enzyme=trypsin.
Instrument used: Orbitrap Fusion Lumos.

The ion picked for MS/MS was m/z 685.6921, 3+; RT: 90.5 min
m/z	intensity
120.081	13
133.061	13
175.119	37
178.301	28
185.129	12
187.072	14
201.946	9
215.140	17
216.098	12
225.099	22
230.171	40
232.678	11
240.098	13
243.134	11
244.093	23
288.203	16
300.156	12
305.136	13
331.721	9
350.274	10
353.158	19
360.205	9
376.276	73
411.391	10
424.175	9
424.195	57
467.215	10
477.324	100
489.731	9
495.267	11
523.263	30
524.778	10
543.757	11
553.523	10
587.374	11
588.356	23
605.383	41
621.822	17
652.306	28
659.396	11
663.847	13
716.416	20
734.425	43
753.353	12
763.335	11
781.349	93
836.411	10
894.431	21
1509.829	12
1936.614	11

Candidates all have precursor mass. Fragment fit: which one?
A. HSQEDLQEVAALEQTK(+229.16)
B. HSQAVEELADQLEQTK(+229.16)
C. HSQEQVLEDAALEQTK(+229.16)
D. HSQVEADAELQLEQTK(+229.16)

Best fit: B
The b and y ion matches total 6 for A, 11 for B, 6 for C and 7 for D.

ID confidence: near certain
Peak labels: 376.276 -> y1, 477.324 -> y2, 605.383 -> y3, 734.425 -> y4, 225.099 -> b2, 353.158 -> b3, 424.195 -> b4, 523.263 -> b5, 652.306 -> b6, 781.349 -> b7, 894.431 -> b8, 587.374 -> y3-H2O, 588.356 -> y3-NH3, 716.416 -> y4-H2O, 763.335 -> b7-H2O, 495.267 -> a5, 753.353 -> a7, 185.129 -> int. LA, 187.072 -> int. AD, 215.140 -> int. EL-CO, 216.098 -> int. SQ, 243.134 -> int. EL, 244.093 -> int. DQ, 300.156 -> int. AVE, 230.171 -> whole tag